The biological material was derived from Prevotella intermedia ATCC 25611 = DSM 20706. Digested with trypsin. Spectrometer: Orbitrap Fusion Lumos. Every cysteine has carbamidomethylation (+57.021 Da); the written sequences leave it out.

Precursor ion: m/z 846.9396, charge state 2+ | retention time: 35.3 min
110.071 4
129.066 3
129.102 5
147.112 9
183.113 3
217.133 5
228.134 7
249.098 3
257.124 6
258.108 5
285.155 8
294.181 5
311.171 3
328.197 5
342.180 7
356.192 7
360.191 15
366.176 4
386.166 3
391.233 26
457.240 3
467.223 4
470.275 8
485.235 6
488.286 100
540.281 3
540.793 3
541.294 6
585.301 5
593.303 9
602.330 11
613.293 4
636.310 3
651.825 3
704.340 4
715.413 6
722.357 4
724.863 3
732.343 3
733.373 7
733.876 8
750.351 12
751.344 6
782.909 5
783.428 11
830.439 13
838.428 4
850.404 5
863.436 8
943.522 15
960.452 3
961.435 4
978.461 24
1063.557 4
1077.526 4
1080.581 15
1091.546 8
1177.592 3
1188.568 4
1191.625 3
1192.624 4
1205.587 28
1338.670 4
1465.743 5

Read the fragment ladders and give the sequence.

The precursor ion at m/z 846.9396 carries charge 2+, so its neutral mass is 1691.865 Da.

y ladder, read from the C-terminal end, beginning with water plus a proton (19.018):
y1 147.112: +128.094 = K
y2 294.181: +147.069 = F
y3 391.233: +97.052 = P
y4 488.286: +97.053 = P
y5 602.330: +114.044 = N
y6 715.413: +113.083 = L/I
y7 830.439: +115.026 = D
y8 943.522: +113.083 = L/I
y9 1080.581: +137.059 = H
y? 1465.743: +385.162 = a gap, left open
From the last y ion to the whole peptide (MH+): 227.13 = possibly A + R, or L/I + N, or Q + V

b series, N-terminal residue first, counted from a proton (1.007):
b? 129.066: +128.059 = possibly Q, or A + G
b? 228.134: +99.068 = V
b? 285.155: +57.021 = G
b? 356.192: +71.037 = A
b? 485.235: +129.043 = E
b? 613.293: +128.058 = Q
b? 750.351: +137.058 = H
b? 863.436: +113.085 = L/I
b? 978.461: +115.025 = D
b? 1091.546: +113.085 = L/I
b? 1205.587: +114.041 = N

Result: {128.059}VGAEQHLDLNPPFK, incomplete where a mass is shown. L = Leu or Ile.

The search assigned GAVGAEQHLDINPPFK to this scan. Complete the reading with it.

128.059: GA, 128.059 by calculation
The peptide's calculated mass is 1691.863 Da.

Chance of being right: 99%
Fragment annotation: 147.112 (y1), 294.181 (y2), 391.233 (y3), 488.286 (y4), 602.330 (y5), 715.413 (y6), 830.439 (y7), 943.522 (y8), 1080.581 (y9), 540.793 (y9^2+), 1465.743 (y13), 733.373 (y13^2+), 782.909 (y14^2+), 129.066 (b2), 228.134 (b3), 285.155 (b4), 356.192 (b5), 485.235 (b6), 613.293 (b7), 750.351 (b8), 863.436 (b9), 978.461 (b10), 1091.546 (b11), 1205.587 (b12), 651.825 (b13^2+), 129.102 (y1-H2O), 470.275 (y4-H2O), 585.301 (y5-NH3), 1063.557 (y9-NH3), 1191.625 (y10-NH3), 724.863 (y13-NH3^2+), 467.223 (b6-H2O), 732.343 (b8-H2O), 960.452 (b10-H2O), 961.435 (b10-NH3), 1188.568 (b12-NH3), 328.197 (a5), 457.240 (a6), 722.357 (a8), 1177.592 (a12), 838.428 (precursor-NH3^2+), 258.108 (int(EQ)), 342.180 (int(PPF)), 366.176 (int(HLD)), 386.166 (int(GAEQ)), 110.071 (Imm-H), 733.876 (y13^2+ iso1), 1192.624 (y10-NH3 iso1)